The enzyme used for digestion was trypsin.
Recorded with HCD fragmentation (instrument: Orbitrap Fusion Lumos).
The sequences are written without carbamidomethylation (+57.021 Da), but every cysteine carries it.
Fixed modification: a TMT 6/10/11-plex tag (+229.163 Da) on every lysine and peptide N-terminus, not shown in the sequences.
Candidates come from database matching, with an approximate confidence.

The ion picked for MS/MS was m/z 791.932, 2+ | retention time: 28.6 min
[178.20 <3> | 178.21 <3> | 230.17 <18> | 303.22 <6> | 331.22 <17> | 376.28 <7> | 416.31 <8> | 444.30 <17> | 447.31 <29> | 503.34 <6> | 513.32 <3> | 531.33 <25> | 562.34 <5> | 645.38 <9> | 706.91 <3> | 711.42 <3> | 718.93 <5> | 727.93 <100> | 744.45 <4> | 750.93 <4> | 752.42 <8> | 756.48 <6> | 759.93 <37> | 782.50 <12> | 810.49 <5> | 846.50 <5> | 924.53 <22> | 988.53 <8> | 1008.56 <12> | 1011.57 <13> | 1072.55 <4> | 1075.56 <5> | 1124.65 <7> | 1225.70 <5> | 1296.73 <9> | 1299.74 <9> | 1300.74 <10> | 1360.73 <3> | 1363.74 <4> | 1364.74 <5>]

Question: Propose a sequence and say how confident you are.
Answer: TISPM[Oxidation]VM[Oxidation]DAK
Confidence: 99%

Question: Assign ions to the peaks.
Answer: 230.17 [whole tag], 303.22 [a(1)], 331.22 [b(1)], 376.28 [y(1)], 416.31 [a(2)], 444.30 [b(2)], 447.31 [y(2)], 503.34 [a(3)], 513.32 [b(3)-H2O], 531.33 [b(3)], 562.34 [y(3)], 645.38 [y(4)-CH4SO], 711.42 [b(5)-CH4SO], 744.45 [y(5)-CH4SO], 759.93 [precursor-CH4SO(2+)], 810.49 [b(6)-CH4SO], 988.53 [y(7)-CH4SO], 1072.55 [b(8)-CH4SO], 1075.56 [y(8)-CH4SO]

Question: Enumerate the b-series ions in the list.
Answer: b1, b2 and b3.

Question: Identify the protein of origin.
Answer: Vinculin (Vcl, Q64727), residues 793 to 802.

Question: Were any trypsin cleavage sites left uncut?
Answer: No missed cleavages.